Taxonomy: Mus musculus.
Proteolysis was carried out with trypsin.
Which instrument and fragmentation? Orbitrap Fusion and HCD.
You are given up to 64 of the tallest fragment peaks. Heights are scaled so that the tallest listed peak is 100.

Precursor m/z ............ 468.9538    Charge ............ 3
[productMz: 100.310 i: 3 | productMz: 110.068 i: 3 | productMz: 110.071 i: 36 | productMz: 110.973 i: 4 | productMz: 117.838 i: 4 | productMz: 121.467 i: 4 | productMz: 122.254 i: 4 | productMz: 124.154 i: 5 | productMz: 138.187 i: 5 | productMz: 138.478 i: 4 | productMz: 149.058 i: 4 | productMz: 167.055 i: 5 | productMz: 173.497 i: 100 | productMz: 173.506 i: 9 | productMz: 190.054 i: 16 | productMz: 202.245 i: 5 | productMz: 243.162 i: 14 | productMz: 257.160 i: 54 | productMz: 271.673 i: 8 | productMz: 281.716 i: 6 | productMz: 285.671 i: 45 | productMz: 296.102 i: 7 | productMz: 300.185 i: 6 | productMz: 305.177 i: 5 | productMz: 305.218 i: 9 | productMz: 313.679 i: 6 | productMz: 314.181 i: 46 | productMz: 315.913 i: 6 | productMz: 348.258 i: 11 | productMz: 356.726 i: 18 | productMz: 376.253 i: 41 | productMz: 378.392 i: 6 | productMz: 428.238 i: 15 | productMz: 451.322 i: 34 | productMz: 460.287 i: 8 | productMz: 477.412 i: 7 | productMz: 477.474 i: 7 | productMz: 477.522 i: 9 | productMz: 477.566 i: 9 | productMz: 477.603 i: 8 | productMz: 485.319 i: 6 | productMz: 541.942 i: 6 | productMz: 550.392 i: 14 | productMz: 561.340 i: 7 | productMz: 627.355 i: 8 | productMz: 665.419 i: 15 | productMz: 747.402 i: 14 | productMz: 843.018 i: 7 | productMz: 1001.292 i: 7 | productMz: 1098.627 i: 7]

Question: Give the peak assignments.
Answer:
110.071: immonium H
257.160: b2²⁺
285.671: b3²⁺
305.177: b4-H2O²⁺
305.218: whole tag
314.181: b4²⁺
348.258: a1
376.253: b1
428.238: b6²⁺
451.322: y1
485.319: a2
550.392: y2
627.355: b4
665.419: y3

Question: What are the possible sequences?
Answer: [TMTpro]-AHGGIDVK[TMTpro]
P(correct): 99%

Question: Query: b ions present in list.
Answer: b1, b2, b3, b4 and b6.